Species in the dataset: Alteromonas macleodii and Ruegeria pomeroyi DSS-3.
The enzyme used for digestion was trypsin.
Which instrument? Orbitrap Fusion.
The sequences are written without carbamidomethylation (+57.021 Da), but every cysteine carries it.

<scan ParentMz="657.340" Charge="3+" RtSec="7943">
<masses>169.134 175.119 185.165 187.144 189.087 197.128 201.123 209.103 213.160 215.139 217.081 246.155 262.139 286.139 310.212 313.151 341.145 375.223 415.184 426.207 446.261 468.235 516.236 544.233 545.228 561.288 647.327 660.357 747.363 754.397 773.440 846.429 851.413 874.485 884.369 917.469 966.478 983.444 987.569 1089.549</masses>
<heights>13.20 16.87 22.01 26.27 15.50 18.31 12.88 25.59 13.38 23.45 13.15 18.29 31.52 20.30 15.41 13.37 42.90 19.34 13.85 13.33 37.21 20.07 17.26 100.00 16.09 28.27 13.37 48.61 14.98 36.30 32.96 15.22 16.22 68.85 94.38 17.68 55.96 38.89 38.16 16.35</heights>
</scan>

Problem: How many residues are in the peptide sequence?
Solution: 19 residues.

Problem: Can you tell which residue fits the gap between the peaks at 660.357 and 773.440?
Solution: A gap of 113.083 fits leucine or isoleucine (L/I), residue mass 113.084.

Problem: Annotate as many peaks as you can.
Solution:
| m/z | ion |
|---|---|
| 544.23 | b5 |
| 884.37 | b9 |
| 874.49 | y8 |
| 660.36 | y6 |
| 341.15 | int(PGGE) |
| 983.44 | b10 |
| 987.57 | y9 |
| 446.26 | y4 |
| 773.44 | y7 |
| 262.14 | y2 |
| 561.29 | y5 |
| 187.14 | int(LT-CO) |
| 209.10 | b2 |
| 215.14 | int(LT) |
| 185.17 | int(VL-CO) |
| 286.14 | int(GEV) |
| 375.22 | y3 |
| 197.13 | int(LT-H2O) |
| 516.24 | a5 |
| 415.18 | int(DALD) |
| 213.16 | int(VL) |

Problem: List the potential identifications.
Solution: HAFGMPGGEVLTLVDALDK (secure, 99%)
Apparently also in the isolation window: DTFSLLGFTAAVEDAEKR [z=3] - y1 175.12, b2 217.08, y6 747.36, y7 846.43, y8 917.47, y10 1089.55